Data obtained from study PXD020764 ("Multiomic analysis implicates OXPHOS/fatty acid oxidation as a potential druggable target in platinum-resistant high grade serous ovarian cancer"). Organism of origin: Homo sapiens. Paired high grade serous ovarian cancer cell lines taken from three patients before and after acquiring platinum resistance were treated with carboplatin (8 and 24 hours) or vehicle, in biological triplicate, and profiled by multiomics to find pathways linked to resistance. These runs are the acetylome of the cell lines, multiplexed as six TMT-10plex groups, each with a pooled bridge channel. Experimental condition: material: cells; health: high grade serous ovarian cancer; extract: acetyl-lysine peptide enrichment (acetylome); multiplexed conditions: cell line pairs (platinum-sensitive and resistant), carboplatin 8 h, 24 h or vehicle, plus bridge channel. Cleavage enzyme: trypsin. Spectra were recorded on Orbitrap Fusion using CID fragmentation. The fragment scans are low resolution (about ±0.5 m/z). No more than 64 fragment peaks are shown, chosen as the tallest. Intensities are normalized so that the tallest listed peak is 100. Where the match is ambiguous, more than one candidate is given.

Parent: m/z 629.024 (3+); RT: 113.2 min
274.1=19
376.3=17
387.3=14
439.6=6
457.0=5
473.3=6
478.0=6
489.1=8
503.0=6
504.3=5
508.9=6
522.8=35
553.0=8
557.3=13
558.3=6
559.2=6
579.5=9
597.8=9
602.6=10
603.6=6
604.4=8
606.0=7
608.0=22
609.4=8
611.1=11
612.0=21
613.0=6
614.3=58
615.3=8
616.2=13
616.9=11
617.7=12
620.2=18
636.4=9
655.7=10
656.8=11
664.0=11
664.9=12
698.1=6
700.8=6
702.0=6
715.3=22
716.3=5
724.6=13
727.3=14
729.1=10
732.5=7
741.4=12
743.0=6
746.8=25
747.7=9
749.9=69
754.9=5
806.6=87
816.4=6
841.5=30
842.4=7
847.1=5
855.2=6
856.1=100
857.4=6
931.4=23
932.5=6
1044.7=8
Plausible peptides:
* (tmt)-DVDGVTDINLGK(ac)LVR | very high, 99%
PTMs: a TMT 6/10/11-plex tag on the N-terminus and acetylation on K12 | Chemical formula: C79[13C]4H142N21[15N]O27 | Monoisotopic mass: 1884.0519 Da | Share of listed intensity explained: 60% | Bonds covered: 12 of 14 | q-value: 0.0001 | Species: Homo sapiens | Order taken from the database: D1-D3
Peaks accounted for:
274.1 → y2
387.3 → y3
557.3 → y4
614.3 → y5
727.3 → y6
841.5 → y7
664.0 → y12 2+
559.2 → b3
616.2 → b4
715.3 → b5
816.4 → b6
931.4 → b7
522.8 → b8 2+
636.4 → b10 2+
664.9 → b11 2+
749.9 → b12 2+
806.6 → b13 2+
856.1 → b14 2+
558.3 → y4 isotope
615.3 → y5 isotope
716.3 → b5 isotope
842.4 → y7 isotope
932.5 → b7 isotope